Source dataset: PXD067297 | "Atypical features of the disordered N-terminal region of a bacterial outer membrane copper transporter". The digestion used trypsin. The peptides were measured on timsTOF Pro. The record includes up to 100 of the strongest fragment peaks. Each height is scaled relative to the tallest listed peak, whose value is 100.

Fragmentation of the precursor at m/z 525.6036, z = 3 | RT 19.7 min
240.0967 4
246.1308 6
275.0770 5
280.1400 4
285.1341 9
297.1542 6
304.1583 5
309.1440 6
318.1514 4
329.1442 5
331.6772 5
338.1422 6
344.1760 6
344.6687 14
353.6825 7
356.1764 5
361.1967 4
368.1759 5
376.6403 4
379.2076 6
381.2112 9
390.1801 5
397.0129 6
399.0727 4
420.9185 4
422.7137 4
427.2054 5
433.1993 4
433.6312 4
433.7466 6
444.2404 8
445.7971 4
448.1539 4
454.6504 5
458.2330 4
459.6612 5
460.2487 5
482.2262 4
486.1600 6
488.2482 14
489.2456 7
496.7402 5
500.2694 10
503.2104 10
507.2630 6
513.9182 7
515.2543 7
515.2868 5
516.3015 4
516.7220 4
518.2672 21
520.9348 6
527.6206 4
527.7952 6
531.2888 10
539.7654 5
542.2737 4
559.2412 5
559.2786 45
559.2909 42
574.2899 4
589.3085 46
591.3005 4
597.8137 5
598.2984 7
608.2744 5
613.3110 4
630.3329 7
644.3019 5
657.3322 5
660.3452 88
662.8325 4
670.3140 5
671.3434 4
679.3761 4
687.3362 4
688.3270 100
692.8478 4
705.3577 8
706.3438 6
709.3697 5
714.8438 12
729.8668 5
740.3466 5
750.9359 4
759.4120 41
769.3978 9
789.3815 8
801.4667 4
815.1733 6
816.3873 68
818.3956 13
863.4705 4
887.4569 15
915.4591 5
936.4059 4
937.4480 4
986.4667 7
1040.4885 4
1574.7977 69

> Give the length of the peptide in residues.
It has 14 residues.

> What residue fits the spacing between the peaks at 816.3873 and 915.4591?
Here the gap is 99.0718, a match for valine (V) with its residue mass of 99.0684.

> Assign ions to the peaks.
{"381.21": "y3 +FSK", "518.27": "y4 +H", "589.31": "y5 +A", "660.35": "y6 +A", "759.41": "y7 +V", "887.46": "y8 +Q", "444.24": "y8^2", "488.25": "b4", "559.28": "b5 +A", "280.14": "b5^2", "688.33": "b6 +E", "344.67": "b6^2", "816.39": "b7 +Q", "915.46": "b8 +V", "458.23": "b8^2", "671.34": "b12^2", "714.84": "b13^2 +S", "500.27": "y4-18", "670.31": "b6-18", "1040.49": "b10-17", "706.34": "b13-17^2", "460.25": "a4", "531.29": "a5", "1574.80": "precursor", "285.13": "internal HF", "329.14": "internal AEQ", "379.21": "internal VAAH", "427.21": "internal AAHF"}

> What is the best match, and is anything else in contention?
TRETAEQVAAHFSK, 0.99

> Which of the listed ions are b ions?
b4, b5, b6, b7, b8, b12 and b13.